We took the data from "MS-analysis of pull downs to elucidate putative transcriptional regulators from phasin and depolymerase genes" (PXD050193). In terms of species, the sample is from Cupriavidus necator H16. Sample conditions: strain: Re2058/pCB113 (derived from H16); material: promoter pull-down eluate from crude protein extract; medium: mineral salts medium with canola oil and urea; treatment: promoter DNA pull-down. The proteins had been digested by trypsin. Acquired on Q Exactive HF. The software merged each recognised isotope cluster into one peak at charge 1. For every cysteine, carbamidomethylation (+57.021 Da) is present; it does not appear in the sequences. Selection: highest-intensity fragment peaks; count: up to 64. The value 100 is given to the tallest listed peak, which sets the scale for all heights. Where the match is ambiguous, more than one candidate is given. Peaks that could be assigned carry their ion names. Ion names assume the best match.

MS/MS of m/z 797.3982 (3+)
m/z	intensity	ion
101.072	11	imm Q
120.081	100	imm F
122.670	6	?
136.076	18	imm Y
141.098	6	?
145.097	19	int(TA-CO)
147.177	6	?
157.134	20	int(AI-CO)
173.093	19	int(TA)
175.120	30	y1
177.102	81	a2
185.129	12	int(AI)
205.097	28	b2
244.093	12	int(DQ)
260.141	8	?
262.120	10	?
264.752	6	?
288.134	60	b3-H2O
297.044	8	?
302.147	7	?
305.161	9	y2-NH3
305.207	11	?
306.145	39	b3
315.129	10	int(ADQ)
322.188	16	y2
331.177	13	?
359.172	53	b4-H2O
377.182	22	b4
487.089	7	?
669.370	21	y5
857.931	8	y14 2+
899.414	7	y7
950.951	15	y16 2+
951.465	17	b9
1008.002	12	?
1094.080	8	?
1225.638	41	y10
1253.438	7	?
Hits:
1. GFTAIADQFVDGIRDDALYFR	99%
Modified residues: none; Formula: C109H160N28O33; Explained intensity: 85%; Cleavages seen: 11 of 20; Measured neutral mass: 2389.173 Da; Stretches of unproven order: G1-F2, A6-D7, Q8-F9, V10-D11, G12-R14, A17-Y19